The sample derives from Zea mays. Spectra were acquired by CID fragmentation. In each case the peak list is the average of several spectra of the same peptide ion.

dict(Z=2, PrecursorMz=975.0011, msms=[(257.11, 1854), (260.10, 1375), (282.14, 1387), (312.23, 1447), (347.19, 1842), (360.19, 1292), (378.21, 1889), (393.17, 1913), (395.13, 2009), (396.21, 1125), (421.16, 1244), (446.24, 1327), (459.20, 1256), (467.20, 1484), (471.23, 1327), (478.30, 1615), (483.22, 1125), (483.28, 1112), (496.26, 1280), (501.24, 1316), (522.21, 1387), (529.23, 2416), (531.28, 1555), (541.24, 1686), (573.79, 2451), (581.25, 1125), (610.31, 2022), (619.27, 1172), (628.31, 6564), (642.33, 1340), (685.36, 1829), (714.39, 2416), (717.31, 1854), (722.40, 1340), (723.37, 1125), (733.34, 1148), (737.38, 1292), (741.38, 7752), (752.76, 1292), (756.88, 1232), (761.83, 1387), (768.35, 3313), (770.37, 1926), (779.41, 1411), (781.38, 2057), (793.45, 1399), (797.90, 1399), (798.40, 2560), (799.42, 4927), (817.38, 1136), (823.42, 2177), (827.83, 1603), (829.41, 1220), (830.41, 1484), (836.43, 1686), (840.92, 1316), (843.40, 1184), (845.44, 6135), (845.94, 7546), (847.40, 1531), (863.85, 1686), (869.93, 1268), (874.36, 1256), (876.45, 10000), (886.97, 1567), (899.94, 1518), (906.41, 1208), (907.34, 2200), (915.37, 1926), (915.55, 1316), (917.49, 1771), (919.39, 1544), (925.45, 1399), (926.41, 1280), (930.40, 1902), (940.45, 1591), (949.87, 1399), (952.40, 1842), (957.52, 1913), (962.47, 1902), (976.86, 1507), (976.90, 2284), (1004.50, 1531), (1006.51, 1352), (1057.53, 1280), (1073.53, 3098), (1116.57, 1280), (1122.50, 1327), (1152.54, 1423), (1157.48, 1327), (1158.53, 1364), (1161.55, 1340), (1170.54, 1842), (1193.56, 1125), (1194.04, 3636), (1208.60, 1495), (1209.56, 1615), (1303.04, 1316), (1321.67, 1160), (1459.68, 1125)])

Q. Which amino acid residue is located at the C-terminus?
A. Arginine, symbol R.

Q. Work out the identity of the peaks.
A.
mz,ion
779.41,y7
876.45,y8
1004.50,y9
1208.60,y11
1321.67,y12
845.44,y16(2+)
925.45,y17(2+)
260.10,b2
529.23,b5
628.31,b6
741.38,b7
798.40,b8
1073.53,b10
737.38,y14-H2O(2+)
836.43,y16-H2O(2+)
610.31,b6-H2O
723.37,b7-H2O
1152.54,b11-H2O
1209.56,b12-H2O
501.24,a5
845.94,y16(2+) 13C

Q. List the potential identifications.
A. {"VC(cam)PTAVLGFQPGEAFTVR": "confident, 99%"}

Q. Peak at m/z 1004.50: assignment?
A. The m/z 1004.50 peak is y9, meaning the last 9 residues (QPGEAFTVR), charge 1+.

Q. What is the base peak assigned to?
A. m/z 876.45, ion y8, the last 8 residues (PGEAFTVR), charge 1+.

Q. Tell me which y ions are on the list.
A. y7, y8, y9, y11, y12, y16 and y17.

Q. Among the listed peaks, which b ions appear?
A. b2, b5, b6, b7, b8 and b10.